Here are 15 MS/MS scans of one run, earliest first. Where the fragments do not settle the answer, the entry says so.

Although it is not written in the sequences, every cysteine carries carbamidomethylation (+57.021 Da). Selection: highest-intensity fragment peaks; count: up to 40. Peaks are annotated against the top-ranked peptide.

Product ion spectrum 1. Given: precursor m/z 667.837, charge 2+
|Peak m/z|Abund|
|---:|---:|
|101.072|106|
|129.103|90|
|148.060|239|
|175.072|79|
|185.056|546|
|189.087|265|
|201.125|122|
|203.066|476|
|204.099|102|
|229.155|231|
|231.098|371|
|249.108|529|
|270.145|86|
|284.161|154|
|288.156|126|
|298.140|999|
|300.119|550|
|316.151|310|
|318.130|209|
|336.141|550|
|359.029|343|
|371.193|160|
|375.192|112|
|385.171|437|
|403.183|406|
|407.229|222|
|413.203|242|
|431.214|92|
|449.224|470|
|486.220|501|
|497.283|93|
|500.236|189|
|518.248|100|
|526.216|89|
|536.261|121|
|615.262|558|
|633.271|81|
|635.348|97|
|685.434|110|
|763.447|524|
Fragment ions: {"763.447": "y6", "129.103": "y1-H2O", "101.072": "Q immonium"}
Candidates:
1) GGQDDVPYVTRK (prob. 60%)
Precursor neutral mass: 1333.659 Da

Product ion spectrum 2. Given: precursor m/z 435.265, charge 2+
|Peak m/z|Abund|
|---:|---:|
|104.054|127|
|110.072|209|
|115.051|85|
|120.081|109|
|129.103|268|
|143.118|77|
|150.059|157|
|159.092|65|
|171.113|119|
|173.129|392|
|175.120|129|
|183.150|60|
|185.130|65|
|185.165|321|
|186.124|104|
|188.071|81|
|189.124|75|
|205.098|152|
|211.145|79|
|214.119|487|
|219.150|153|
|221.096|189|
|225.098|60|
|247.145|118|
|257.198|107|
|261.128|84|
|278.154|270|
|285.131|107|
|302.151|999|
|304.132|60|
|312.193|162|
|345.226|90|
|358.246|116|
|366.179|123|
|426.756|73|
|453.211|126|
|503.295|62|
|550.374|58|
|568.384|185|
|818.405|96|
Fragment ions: {"205.098": "y1 +W", "302.151": "y2 +P", "257.198": "b2 +KK", "568.384": "b5 +PLT", "550.374": "b5-H2O", "426.756": "p-NH3^2", "312.193": "int PLT", "159.092": "W immonium"}
Candidates:
1) KKPLTPW (prob. 95%)
Source protein: Large ribosomal subunit protein uL2c (rpl2, P06378)
Precursor neutral mass: 868.515 Da
Peptide ends: one end was not made by the enzyme
Residues the ladder does not order: P3-T5

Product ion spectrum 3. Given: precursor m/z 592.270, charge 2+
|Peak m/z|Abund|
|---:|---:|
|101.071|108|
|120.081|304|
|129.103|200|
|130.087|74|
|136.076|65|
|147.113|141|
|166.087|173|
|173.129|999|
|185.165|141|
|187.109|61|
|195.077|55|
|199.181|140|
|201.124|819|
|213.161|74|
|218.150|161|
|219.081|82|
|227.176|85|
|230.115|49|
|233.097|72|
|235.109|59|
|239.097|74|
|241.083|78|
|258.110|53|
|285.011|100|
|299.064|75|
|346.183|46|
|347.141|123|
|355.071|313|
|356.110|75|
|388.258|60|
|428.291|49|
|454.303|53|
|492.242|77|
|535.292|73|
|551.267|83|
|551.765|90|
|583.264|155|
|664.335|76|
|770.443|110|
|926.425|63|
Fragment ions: {"147.113": "y1 +K", "218.150": "y2 +A", "388.258": "y4 +AV", "535.292": "y5 +M[+15.9949]", "664.335": "y6 +E", "926.425": "y8 +DF", "258.110": "b2 +QE", "129.103": "y1-H2O", "130.087": "y1-NH3", "201.124": "y2-NH3", "241.083": "b2-NH3", "356.110": "b3-NH3", "101.071": "a1", "230.115": "a2", "583.264": "p-H2O^2", "219.081": "int M[+15.9949]A", "120.081": "F immonium"}
Candidates:
1) QEDFEM[+15.9949]AVAK (prob. 99%)
Precursor neutral mass: 1182.525 Da
Peptide ends: one end was not made by the enzyme
Residues the ladder does not order: Q1-E2, D3-F4, A7-V8

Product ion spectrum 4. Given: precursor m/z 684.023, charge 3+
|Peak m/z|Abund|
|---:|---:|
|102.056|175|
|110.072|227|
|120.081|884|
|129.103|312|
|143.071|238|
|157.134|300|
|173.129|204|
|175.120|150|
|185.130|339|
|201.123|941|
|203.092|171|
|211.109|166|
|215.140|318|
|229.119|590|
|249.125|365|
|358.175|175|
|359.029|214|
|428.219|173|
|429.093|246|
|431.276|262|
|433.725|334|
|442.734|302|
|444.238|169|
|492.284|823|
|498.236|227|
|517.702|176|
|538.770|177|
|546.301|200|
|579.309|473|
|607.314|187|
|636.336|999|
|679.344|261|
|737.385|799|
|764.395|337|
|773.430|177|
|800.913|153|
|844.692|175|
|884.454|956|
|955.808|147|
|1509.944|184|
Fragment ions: {"175.120": "y1 +R", "431.276": "y3 +KQ", "546.301": "y4 +D", "773.430": "y6 +QV", "444.238": "y7^2 +N", "679.344": "y12^2", "764.395": "y14^2 +GL", "185.130": "b2 +AL", "157.134": "a2", "102.056": "E immonium", "110.072": "H immonium"}
Candidates:
1) ALEHAGLGGENLNQVDKQR isolated at M+1 (prob. 90%)
Source protein: 3-oxoacyl-[acyl-carrier-protein] synthase I, chloroplastic (AXG93_1200s1550, A0A176WKY2)
Precursor neutral mass: 2049.047 Da (M+1 peak)
Residues the ladder does not order: A1-L2, E3-A5, G6-L7, G8-L12, Q14-V15, K17-Q18

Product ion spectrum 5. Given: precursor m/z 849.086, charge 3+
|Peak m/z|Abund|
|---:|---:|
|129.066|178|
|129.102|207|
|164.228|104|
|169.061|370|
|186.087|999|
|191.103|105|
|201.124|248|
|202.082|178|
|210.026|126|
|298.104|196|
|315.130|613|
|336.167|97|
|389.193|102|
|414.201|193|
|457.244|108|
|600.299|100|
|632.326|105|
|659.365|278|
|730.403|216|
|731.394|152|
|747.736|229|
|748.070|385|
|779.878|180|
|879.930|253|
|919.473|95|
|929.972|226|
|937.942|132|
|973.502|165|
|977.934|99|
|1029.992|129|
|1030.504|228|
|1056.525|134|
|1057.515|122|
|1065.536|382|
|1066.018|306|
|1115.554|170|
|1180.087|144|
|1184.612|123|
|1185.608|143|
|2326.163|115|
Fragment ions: {"659.365": "y5", "730.403": "y6 +A", "1184.612": "y10", "779.878": "y14^2", "879.930": "y16^2 +TV", "1030.504": "y19^2 +N[+0.9840]SV", "1066.018": "y20^2 +A", "1115.554": "y21^2 +V", "1180.087": "y22^2 +E", "186.087": "b2 +GQ", "315.130": "b3 +E", "414.201": "b4 +V", "129.102": "y1-H2O", "1057.515": "y20-NH3^2", "169.061": "b2-NH3", "298.104": "b3-NH3", "201.124": "int VT", "1185.608": "y10 iso1"}
Candidates:
1) GQEVAN[+0.9840]SVTVTEGSPDLEAPVCRK isolated at M+1 (prob. 85%)
Source protein: Uncharacterized protein (AXG93_3556s1030, A0A176WJB8)
Precursor neutral mass: 2544.236 Da (M+1 peak)
Residues the ladder does not order: G1-Q2, N6-V8, T9-V10, T11-S14, P15-E18, P20-K24

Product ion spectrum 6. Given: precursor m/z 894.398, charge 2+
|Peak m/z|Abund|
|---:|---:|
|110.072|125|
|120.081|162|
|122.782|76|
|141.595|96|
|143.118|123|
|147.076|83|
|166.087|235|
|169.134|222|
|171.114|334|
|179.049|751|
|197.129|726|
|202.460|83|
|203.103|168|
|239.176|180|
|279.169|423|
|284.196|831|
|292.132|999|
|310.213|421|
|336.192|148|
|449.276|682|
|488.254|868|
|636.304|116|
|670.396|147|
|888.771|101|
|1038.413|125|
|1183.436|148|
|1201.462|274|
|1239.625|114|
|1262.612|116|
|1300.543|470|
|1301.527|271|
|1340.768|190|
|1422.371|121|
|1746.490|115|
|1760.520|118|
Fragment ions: {"179.049": "y1 +C", "292.132": "y2 +I", "488.254": "y4 +PV", "636.304": "b6", "1038.413": "b10", "1300.543": "b12 +YV", "310.213": "int PVI", "110.072": "H immonium"}
Candidates:
1) EVGNHVDDDGYVPVIC (prob. 90%)
Source protein: 2-isopropylmalate synthase (AXG93_1200s1730, A0A176WL07)
Precursor neutral mass: 1786.781 Da
Peptide ends: one end was not made by the enzyme
Residues the ladder does not order: E1-V6, D7-G10, Y11-V12, P13-V14

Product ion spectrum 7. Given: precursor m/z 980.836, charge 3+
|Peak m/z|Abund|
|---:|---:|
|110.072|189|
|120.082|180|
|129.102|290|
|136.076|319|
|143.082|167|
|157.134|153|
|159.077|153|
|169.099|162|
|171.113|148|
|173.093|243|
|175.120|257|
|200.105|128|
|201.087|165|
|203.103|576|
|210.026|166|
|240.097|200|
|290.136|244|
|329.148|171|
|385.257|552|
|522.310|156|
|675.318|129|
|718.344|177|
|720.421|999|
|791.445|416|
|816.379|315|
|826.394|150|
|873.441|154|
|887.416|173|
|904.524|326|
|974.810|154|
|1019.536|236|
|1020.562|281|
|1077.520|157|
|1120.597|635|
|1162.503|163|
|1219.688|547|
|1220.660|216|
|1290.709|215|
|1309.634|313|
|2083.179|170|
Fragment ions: {"175.120": "y1 +R", "385.257": "y3 +PI", "522.310": "y4 +H", "720.421": "y6 +PT", "791.445": "y7 +A", "904.524": "y8 +L", "1120.597": "y10 +TD", "1219.688": "y11 +V", "1290.709": "y12 +A", "201.087": "b2 +EA", "1077.520": "b10", "826.394": "b8-NH3", "816.379": "b16-H2O^2", "173.093": "a2", "974.810": "p-NH3^3", "143.082": "int AA", "159.077": "int AS", "169.099": "int AP", "171.113": "int AV", "200.105": "int QA", "110.072": "H immonium", "136.076": "Y immonium"}
Candidates:
1) EAADQSLKAYQAASNTAVTDLAPTHPIR isolated at M+1 (prob. 90%)
Precursor neutral mass: 2939.486 Da (M+1 peak)
Residues the ladder does not order: E1-A2, A3-Y10, Q11-T16, T19-D20, P23-T24, P26-I27

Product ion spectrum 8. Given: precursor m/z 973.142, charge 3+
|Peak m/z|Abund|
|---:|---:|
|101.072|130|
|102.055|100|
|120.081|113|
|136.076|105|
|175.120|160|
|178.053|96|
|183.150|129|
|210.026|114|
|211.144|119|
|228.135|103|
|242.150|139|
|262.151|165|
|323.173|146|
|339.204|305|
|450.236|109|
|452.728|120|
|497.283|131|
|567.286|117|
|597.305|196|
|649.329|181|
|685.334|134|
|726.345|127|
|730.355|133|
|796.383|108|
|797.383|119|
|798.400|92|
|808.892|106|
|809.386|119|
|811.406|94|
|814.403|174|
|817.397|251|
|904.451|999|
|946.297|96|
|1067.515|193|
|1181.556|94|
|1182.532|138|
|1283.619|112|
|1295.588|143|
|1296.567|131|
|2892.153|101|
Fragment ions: {"175.120": "y1 +R", "262.151": "y2 +S", "649.329": "y6", "904.451": "y9 +PSA", "452.728": "y9^2", "1067.515": "y10 +Y", "1181.556": "y11 +N", "1295.588": "y12 +N", "817.397": "y15^2 +PLQ", "339.204": "b3 +QPL", "814.403": "b7", "1283.619": "b12", "808.892": "y15-NH3^2", "450.236": "b4-NH3", "597.305": "b5-NH3", "726.345": "b6-NH3", "797.383": "b7-NH3", "101.072": "a1", "183.150": "int PL-CO", "211.144": "int PL", "242.150": "int LQ", "567.286": "int PLQNN", "730.355": "int PLQNNY", "102.055": "E immonium", "120.081": "F immonium", "136.076": "Y immonium"}
Candidates:
1) QPLQFEAPAATEPLQNNYPSASSNVSR isolated at M+1 (prob. 90%)
Precursor neutral mass: 2916.404 Da (M+1 peak)
Residues the ladder does not order: Q1-L3, Q4-A7, P8-E12, P13-Q15, P19-A21, S22-V25

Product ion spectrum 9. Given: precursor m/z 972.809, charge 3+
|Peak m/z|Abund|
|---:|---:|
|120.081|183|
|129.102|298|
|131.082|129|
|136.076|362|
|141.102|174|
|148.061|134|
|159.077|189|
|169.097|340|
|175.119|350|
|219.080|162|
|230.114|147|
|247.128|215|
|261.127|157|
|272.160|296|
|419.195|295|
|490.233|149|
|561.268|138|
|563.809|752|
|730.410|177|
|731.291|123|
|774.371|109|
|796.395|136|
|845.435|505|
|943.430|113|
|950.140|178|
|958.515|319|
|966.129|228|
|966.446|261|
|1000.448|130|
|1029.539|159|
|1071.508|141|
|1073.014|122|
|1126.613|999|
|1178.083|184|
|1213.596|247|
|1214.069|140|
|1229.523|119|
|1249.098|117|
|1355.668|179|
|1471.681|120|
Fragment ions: {"175.119": "y1 +R", "730.410": "y6", "845.435": "y7 +D", "958.515": "y8 +I", "1029.539": "y9 +A", "1126.613": "y10 +P", "563.809": "y10^2", "1355.668": "y13 +GGD", "1071.508": "y19^2", "1178.083": "y22^2 +GGV", "1213.596": "y23^2 +A", "1249.098": "y24^2 +A", "159.077": "b2 +SA", "272.160": "b3 +I", "419.195": "b4 +M[+15.9949]", "490.233": "b5 +A", "561.268": "b6 +A", "774.371": "b9 +GGV", "131.082": "a2", "141.102": "int PA-CO", "169.097": "int PA", "219.080": "int M[+15.9949]A", "261.127": "int IM[+15.9949]"}
Candidates:
1) SAIM[+15.9949]AAGGVWDKELDGGDPAIDEEALIR isolated at M+1 (prob. 90%)
Precursor neutral mass: 2915.405 Da (M+1 peak)
Residues the ladder does not order: S1-A2, G7-V9, W10-D15, G16-D18, E23-I27

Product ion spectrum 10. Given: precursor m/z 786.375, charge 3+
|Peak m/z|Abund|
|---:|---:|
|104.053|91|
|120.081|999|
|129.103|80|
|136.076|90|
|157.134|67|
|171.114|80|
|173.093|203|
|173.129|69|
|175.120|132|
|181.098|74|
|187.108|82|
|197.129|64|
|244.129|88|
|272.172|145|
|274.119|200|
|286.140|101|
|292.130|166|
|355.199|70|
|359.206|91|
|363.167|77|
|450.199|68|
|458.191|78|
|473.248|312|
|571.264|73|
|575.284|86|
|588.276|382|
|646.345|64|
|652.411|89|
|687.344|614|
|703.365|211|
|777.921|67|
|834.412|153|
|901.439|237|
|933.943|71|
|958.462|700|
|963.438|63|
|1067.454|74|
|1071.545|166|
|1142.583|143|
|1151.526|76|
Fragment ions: {"175.120": "y1 +R", "272.172": "y2 +P", "359.206": "y3 +S", "473.248": "y4 +N", "588.276": "y5 +D", "687.344": "y6 +V", "901.439": "y8 +DV", "958.462": "y9 +G", "1071.545": "y10 +L", "1142.583": "y11 +A", "292.130": "b3 +GSF", "363.167": "b4 +A", "450.199": "b5 +S", "274.119": "b3-H2O", "171.114": "int LG", "286.140": "int LGD", "120.081": "F immonium"}
Candidates:
1) GSFASSLESNSFALGDVVDNSPR isolated at M+1 (prob. 99%)
Source protein: Uncharacterized protein (AXG93_3556s1030, A0A176WJB8)
Precursor neutral mass: 2356.103 Da (M+1 peak)
Residues the ladder does not order: G1-F3, S6-F12, D16-V17

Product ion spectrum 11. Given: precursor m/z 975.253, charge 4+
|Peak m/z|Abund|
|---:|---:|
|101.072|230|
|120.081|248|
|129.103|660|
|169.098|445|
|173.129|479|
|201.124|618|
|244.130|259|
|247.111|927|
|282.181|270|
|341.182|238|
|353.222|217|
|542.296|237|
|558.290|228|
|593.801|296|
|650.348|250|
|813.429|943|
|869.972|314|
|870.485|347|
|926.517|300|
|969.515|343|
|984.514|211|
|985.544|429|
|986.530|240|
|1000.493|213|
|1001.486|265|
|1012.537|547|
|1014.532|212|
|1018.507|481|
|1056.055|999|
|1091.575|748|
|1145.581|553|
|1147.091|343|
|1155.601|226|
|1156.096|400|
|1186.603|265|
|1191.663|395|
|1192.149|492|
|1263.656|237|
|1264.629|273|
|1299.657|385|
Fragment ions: {"985.544": "y9", "813.429": "y15^2", "869.972": "y16^2 +L", "926.517": "y17^2 +I", "1012.537": "y19^2 +GD", "1056.055": "y20^2 +S", "1091.575": "y21^2 +A", "1155.601": "y22^2 +Q", "201.124": "b2 +TV", "1018.507": "b10", "1186.603": "b12 +PA", "129.103": "y1-H2O", "244.130": "y2-H2O", "870.485": "y8-H2O", "1147.091": "y22-NH3^2", "1000.493": "b10-H2O", "1001.486": "b10-NH3", "173.129": "a2", "169.098": "int PA", "282.181": "int LPA", "353.222": "int PAIA", "101.072": "Q immonium", "1156.096": "y22^2 iso1"}
Candidates:
1) TVLNSSSSELPAIASEQASGDILPLSDVEPTNVVRGDK isolated at M+2 (prob. 90%)
Precursor neutral mass: 3896.983 Da (M+2 peak)
Residues the ladder does not order: T1-V2, L3-L10, P11-A12, I13-E16, G20-D21, P24-E29, P30-K38

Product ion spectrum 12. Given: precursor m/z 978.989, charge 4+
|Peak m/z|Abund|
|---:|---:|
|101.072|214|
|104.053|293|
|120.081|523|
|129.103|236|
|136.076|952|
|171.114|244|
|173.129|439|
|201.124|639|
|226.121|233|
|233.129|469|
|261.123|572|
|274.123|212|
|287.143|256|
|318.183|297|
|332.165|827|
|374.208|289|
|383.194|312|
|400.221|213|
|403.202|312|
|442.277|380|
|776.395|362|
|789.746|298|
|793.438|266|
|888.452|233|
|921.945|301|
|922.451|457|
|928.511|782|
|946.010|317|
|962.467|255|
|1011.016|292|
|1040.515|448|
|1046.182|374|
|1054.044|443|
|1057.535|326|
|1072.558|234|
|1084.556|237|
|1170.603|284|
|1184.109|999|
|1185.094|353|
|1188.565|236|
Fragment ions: {"962.467": "y9", "946.010": "y19^2", "1054.044": "y21^2 +SE", "1184.109": "y23^2 +PY", "789.746": "y23^3", "201.124": "b2 +SL", "332.165": "b3 +M", "403.202": "b4 +A", "776.395": "b7 +PYL", "129.103": "y1-H2O", "1057.535": "y10-H2O", "173.129": "a2", "171.114": "int LG", "226.121": "int PQ", "233.129": "int PY-CO", "261.123": "int PY", "374.208": "int PYL", "101.072": "Q immonium", "104.053": "M immonium", "136.076": "Y immonium"}
Candidates:
1) SLMAPYLPQN[+0.9840]GTGGASPYSEGGALYALGLIHANHGEGIK (prob. 45%)
2) SLMAPYLPQNGTGGASPYSEGGALYALGLIHANHGEGIK isolated at M+1 (prob. 15%)
The extra dalton could be deamidation or an isotope peak.
Precursor neutral mass: 3911.927 Da

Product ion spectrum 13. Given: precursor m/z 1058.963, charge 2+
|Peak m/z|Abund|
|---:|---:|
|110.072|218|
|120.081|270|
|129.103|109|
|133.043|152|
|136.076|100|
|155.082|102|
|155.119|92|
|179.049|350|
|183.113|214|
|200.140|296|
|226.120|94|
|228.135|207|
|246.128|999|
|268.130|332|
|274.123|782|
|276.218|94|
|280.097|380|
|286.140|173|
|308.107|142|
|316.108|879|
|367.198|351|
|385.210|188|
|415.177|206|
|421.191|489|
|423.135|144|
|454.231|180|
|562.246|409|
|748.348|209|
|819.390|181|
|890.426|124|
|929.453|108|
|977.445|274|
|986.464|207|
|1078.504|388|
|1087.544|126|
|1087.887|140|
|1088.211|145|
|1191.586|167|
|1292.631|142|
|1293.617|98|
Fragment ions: {"179.049": "y1 +C", "316.108": "y2 +H", "415.177": "y3 +V", "562.246": "y4 +F", "748.348": "y6 +SV", "819.390": "y7 +A", "890.426": "y8 +A", "977.445": "y9 +S", "1078.504": "y10 +T", "1191.586": "y11 +L", "1292.631": "y12 +T", "274.123": "b2 +CL", "421.191": "b3 +F", "133.043": "a1", "246.128": "a2", "308.107": "int FC", "423.135": "int FCD", "110.072": "H immonium", "120.081": "F immonium"}
Candidates:
1) CLFCDETLTSAASVFVHC (prob. 99%)
Precursor neutral mass: 2115.911 Da
Peptide ends: one end was not made by the enzyme
Residues the ladder does not order: C1-L2, C4-E6, S13-V14

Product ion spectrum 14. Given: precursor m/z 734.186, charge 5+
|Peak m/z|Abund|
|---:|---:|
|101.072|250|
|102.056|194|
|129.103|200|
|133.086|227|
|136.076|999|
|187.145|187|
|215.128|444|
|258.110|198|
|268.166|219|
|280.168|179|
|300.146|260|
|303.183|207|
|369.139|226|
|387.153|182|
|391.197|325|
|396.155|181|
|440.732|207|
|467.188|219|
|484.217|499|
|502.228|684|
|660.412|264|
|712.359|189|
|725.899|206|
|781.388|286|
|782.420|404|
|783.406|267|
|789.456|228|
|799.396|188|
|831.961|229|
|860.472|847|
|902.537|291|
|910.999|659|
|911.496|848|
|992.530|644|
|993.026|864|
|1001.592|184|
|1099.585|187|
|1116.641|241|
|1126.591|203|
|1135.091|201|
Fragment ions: {"660.412": "y6", "789.456": "y7 +E", "902.537": "y8 +L", "1001.592": "y9 +V", "1116.641": "y10 +D", "782.420": "y14^2", "831.961": "y15^2 +V", "860.472": "y16^2 +G", "910.999": "y17^2 +T", "992.530": "y18^2 +Y", "1099.585": "y20^2 +TI", "1135.091": "y21^2 +A", "502.228": "b5", "712.359": "b7 +PL", "799.396": "b8 +S", "129.103": "y1-H2O", "1126.591": "y21-NH3^2", "484.217": "b5-H2O", "781.388": "b8-H2O", "101.072": "a1", "258.110": "int EQ", "369.139": "int EEQ-H2O", "387.153": "int EEQ", "102.056": "E immonium", "136.076": "Y immonium", "911.496": "y17^2 iso1", "993.026": "y18^2 iso1"}
Candidates:
1) QSQSAPLSVEEQIATIYTGVNGYLDVLETGQVKK isolated at M+1 (prob. 90%)
Precursor neutral mass: 3665.894 Da (M+1 peak)
Residues the ladder does not order: Q1-A5, P6-L7, V9-I13, T15-I16, N21-L24, T29-K34

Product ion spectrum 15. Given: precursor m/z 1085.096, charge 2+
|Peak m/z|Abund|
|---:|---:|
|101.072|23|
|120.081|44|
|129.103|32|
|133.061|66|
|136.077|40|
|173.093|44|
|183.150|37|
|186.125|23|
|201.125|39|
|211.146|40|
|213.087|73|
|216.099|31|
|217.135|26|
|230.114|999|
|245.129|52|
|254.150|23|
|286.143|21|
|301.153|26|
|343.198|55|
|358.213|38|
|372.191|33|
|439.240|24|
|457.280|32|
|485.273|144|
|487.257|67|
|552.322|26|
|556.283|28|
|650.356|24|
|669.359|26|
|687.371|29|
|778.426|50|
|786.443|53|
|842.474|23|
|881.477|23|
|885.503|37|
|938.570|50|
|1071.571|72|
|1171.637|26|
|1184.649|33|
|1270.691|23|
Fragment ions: {"133.061": "y1 +N", "230.114": "y2 +P", "343.198": "y3 +L", "186.125": "b2 +GK", "301.153": "b3 +D", "372.191": "b4 +A", "485.273": "b5 +I", "842.474": "b8 +PFL", "1171.637": "b11 +ESL", "1270.691": "b12 +V", "778.426": "b15^2 +VAD", "213.087": "y2-NH3", "881.477": "y9-H2O", "457.280": "a5", "183.150": "int IP-CO", "201.125": "int SL", "211.146": "int IP", "217.135": "int PF-CO", "245.129": "int PF", "286.143": "int VAD", "358.213": "int IPF", "487.257": "int PFLE", "687.371": "int PFLESL", "120.081": "F immonium"}
Candidates:
1) GKDAIPFLESLVVADIASLPN (prob. 99%)
Source protein: Aminomethyltransferase, mitochondrial (AXG93_1474s1190, A0A176WBQ4)
Precursor neutral mass: 2168.177 Da
Peptide ends: one end was not made by the enzyme
Residues the ladder does not order: G1-K2, P6-L8, E9-L11, V13-D15, I16-S18

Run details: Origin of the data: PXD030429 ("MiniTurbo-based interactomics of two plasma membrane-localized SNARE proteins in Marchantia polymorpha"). Species sampled: Marchantia polymorpha. Digestion was done with trypsin. Mass spectrometer: Q Exactive. Fragmentation method: HCD.